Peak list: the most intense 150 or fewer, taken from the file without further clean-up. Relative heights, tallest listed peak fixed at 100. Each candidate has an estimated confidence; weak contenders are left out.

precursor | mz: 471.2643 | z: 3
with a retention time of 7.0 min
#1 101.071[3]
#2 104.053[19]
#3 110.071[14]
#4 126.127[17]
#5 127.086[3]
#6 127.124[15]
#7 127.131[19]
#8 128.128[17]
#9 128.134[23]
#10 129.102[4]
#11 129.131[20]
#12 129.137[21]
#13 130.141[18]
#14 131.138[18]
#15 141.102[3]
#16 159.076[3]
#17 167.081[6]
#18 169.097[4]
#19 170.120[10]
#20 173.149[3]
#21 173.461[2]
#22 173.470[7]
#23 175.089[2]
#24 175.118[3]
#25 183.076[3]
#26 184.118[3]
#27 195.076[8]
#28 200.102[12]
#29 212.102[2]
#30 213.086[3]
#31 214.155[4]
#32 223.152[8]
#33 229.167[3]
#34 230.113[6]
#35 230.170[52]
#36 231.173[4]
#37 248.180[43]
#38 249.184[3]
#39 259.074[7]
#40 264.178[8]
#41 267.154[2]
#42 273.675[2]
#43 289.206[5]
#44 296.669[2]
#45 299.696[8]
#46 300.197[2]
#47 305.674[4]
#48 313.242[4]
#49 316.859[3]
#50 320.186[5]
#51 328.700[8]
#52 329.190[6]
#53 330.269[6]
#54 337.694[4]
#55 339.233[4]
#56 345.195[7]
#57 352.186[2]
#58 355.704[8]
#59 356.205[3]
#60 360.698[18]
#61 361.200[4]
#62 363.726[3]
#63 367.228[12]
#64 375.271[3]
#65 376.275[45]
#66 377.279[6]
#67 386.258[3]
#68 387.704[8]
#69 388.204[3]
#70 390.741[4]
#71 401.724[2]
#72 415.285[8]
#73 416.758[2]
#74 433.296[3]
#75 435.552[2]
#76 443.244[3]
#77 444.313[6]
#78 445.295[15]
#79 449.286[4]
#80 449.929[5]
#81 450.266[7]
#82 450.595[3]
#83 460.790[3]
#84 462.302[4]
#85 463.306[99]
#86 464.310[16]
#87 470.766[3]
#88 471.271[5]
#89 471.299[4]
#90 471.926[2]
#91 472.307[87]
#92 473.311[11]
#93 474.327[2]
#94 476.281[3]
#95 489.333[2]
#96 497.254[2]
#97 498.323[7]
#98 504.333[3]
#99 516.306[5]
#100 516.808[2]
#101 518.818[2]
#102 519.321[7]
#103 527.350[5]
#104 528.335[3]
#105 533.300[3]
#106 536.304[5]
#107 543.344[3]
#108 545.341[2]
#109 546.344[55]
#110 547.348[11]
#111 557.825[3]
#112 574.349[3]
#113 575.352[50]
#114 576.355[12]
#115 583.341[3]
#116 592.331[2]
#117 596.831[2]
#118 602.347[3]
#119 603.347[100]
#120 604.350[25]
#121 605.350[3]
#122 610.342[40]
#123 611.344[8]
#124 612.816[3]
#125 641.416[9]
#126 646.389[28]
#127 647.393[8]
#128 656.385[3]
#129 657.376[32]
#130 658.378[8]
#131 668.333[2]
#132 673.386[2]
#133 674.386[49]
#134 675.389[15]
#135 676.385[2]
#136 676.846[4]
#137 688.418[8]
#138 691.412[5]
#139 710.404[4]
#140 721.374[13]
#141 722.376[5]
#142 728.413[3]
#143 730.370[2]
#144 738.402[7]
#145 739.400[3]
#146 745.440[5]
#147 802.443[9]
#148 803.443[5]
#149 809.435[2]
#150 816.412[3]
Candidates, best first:
1. K[TMT6plex]GGMAQM[Oxidation]SK[TMT6plex], leaning, 70%
2. [TMT6plex]-KGGMAQM[Oxidation]SK[TMT6plex], doubtful, 5%
3. anything else, doubtful, 25%
These differ only in where the modification sits.
Precursor neutral mass: 1410.771 Da
Fragment ions (first sequence): 101.071 is Q immonium; 104.053 is M immonium; 126.127 is reporter ion; 127.124 is reporter ion; 127.131 is reporter ion; 128.128 is reporter ion; 128.134 is reporter ion; 129.131 is reporter ion; 129.137 is reporter ion; 130.141 is reporter ion; 131.138 is reporter ion; 200.102 is int AQ; 223.152 is y(2)-H2O²⁺; 230.170 is tag ion; 231.173 is tag ion isotope; 273.675 is y(3)-CH4SO²⁺; 296.669 is y(3)-H2O²⁺; 305.674 is y(3)²⁺; 330.269 is a(1); 337.694 is b(5)²⁺; 360.698 is y(4)-H2O²⁺; 361.200 is y(4)-H2O²⁺ isotope; 376.275 is y(1); 377.279 is y(1) isotope; 401.724 is b(6)²⁺; 415.285 is b(2); 444.313 is a(3); 445.295 is y(2)-H2O; 449.929 is p-CH4SO³⁺; 450.266 is p-CH4SO³⁺ isotope; 463.306 is y(2); 464.310 is y(2) isotope; 546.344 is y(3)-CH4SO; 547.348 is y(3)-CH4SO isotope; 575.352 is a(4); 576.355 is a(4) isotope; 592.331 is y(3)-H2O; 603.347 is b(4); 604.350 is b(4) isotope; 605.350 is b(4) 2nd isotope; 610.342 is y(3); 611.344 is y(3) isotope; 646.389 is a(5); 647.393 is a(5) isotope; 674.386 is b(5); 675.389 is b(5) isotope; 721.374 is y(4)-NH3; 722.376 is y(4)-NH3 isotope; 738.402 is y(4); 739.400 is y(4) isotope; 745.440 is y(5)-CH4SO; 802.443 is b(6); 803.443 is b(6) isotope; 809.435 is y(5)

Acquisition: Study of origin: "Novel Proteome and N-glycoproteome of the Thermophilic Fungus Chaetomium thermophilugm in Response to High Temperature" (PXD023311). The sample originates from Thermochaetoides thermophila. Conditions of this sample: strain: CGMCC 3.17990; material: mycelium; medium: CCM medium; time: 3 days growth; temperature: 30, 50 and 55 °C mixed in one TMT set; fraction: 10. Cleaved with trypsin. The instrument in this experiment was Q Exactive Plus; ions were fragmented by HCD.